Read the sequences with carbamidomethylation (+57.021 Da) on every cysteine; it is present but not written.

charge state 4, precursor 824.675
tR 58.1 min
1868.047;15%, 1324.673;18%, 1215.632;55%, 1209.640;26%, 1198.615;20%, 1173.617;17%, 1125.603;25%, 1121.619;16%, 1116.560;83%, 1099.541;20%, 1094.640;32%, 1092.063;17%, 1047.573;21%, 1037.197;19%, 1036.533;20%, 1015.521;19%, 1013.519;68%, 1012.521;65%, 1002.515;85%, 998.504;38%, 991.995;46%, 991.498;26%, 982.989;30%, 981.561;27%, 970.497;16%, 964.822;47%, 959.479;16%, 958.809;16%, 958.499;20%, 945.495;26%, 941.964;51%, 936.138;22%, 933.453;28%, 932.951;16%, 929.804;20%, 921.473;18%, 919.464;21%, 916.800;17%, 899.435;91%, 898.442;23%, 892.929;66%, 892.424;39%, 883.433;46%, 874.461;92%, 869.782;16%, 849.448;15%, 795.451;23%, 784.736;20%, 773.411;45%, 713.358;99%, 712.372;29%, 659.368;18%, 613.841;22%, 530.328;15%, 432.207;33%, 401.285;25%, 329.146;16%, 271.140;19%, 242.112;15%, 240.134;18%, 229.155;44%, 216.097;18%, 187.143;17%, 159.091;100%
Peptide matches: {"EPLKEKTSEFFGQFDVVVVNGATNEELLR": "probable, 90%"}
Theoretical neutral mass: 3294.6772 Da
Backbone bonds with an ion: 12 of 28
Precursor neutral mass: 3294.671 Da
Stretches of unproven order: E1-D15, L27-R29
Annotation: y7 (874.46) | y9 (1002.52) | y10 (1116.56) | b15²⁺ M+1 (892.93) | y11 (1215.63) | b16²⁺ (941.96) | b17²⁺ M+1 (992.00) | y6 (773.41) | b15²⁺ (892.42) | b17-NH3²⁺ (982.99) | b16-NH3²⁺ (933.45) | b17²⁺ (991.50) | y8 (945.50) | y3 (401.29) | y10-NH3 (1099.54) | y11-NH3 (1198.62) | int(VNG) (271.14) | y5 (659.37) | b16-H2O²⁺ (932.95) | y4 (530.33)

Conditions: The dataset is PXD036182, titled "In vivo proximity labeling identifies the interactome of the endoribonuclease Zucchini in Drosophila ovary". Origin (species): Drosophila melanogaster. Sample conditions: material: ovary; extract: streptavidin-enriched biotinylated peptides. The digesting enzyme was trypsin. The fragmentation method was HCD, and the measurements were made on Orbitrap Eclipse.